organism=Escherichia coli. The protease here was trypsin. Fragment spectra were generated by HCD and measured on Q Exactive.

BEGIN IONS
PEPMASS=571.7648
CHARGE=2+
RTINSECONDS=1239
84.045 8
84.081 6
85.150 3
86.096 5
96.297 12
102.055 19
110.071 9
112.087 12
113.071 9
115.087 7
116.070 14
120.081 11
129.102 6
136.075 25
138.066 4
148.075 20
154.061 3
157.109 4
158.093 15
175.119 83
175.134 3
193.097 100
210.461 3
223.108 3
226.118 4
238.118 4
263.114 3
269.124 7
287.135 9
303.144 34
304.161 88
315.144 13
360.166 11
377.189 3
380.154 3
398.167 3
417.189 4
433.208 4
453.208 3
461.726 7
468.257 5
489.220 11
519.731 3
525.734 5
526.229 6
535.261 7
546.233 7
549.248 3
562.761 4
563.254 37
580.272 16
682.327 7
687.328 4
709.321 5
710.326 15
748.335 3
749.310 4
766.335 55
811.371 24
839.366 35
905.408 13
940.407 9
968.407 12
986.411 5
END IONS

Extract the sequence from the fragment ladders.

Precursor: m/z 571.7648; charge: 2+; neutral mass: 1141.515 Da.

From the C-terminus, the y series, with water plus one proton (19.018) as its origin:
y1 175.119: +156.101 = R
y2 304.161: +129.042 = E
y3 433.208: +129.047 = E
y4 580.272: +147.064 = F
y5 709.321: +129.049 = E
y6 766.335: +57.014 = G
Beyond the last y ion, up to the whole peptide (MH+): 376.19 = unidentified residues

Here is the b series, read from the N-terminus and starting from a proton (1.007):
b 377.189: +376.182 = unidentified residues
b 563.254: +186.065 = a gap, perhaps W, or A + D, or E + G
b 710.326: +147.072 = F
b 839.366: +129.040 = E
b 968.407: +129.041 = E
MH+ minus water minus the last b ion: 156.10 = R

These singly charged ions give only part of the sequence: {376.182}GEFEER.

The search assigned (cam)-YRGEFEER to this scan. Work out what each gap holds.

- (cam)-YR: calculated 376.186, observed 376.182
Its calculated mass is 1141.515 Da, and the precursor gives 1141.515.

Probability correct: 0.90
Labelled peaks: 175.12 -> y1 | 304.16 -> y2 | 433.21 -> y3 | 580.27 -> y4 | 709.32 -> y5 | 766.34 -> y6 | 461.73 -> y7^2+ | 377.19 -> b2 | 563.25 -> b4 | 710.33 -> b5 | 839.37 -> b6 | 968.41 -> b7 | 157.11 -> y1-18 | 158.09 -> y1-17 | 287.14 -> y2-17 | 748.34 -> y6-18 | 749.31 -> y6-17 | 905.41 -> y7-17 | 453.21 -> y7-17^2+ | 360.17 -> b2-17 | 417.19 -> b3-17 | 546.23 -> b4-17 | 193.10 -> a1 | 535.26 -> a4 | 682.33 -> a5 | 811.37 -> a6 | 562.76 -> p-18^2+ | 84.05 -> E-18 immonium | 102.06 -> E immonium | 112.09 -> R-17 immonium | 120.08 -> F immonium | 136.08 -> Y immonium